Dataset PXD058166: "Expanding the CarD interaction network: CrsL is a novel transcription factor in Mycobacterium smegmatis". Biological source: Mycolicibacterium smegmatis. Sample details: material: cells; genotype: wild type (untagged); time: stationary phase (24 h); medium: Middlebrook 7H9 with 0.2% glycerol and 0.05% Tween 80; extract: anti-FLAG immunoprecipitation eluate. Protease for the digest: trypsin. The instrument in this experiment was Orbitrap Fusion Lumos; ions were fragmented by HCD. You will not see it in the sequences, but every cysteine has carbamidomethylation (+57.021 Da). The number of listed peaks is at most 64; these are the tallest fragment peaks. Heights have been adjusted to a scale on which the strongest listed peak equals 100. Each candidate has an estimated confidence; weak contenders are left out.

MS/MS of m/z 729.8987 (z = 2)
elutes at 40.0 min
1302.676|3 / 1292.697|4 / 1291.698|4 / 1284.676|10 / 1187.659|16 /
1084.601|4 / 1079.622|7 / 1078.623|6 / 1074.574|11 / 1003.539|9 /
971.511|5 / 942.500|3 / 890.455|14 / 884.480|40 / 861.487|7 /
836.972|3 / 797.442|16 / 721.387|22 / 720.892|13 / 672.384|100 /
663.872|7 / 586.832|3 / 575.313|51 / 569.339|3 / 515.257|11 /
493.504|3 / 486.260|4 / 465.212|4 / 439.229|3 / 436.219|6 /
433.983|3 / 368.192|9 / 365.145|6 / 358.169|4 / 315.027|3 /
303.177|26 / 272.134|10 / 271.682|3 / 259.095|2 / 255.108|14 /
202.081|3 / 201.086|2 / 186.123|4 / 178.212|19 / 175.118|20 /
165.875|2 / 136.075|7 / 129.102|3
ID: DRLALTVDSLAER
Est. probability: 99%
Formula: C61H107N19O22; Monoisotopic mass: 1457.7838 Da; Mass error: -0.7 ppm; Backbone bonds with an ion: 9 of 12; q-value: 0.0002
Fragment ions:
m/z 175.118: y1
m/z 201.086: internal-AE
m/z 255.108: b2-NH3
m/z 272.134: b2
m/z 358.169: y3-NH3
m/z 368.192: b3-NH3
m/z 439.229: b4-NH3
m/z 486.260: b9^2+
m/z 569.339: b5
m/z 575.313: y5
m/z 663.872: y12-NH3^2+
m/z 672.384: y12^2+
m/z 720.892: prec-H2O^2+
m/z 721.387: prec-NH3^2+
m/z 884.480: b8
m/z 890.455: y8
m/z 971.511: b9
m/z 1003.539: y9
m/z 1074.574: y10
m/z 1084.601: b10
m/z 1187.659: y11
m/z 1284.676: b12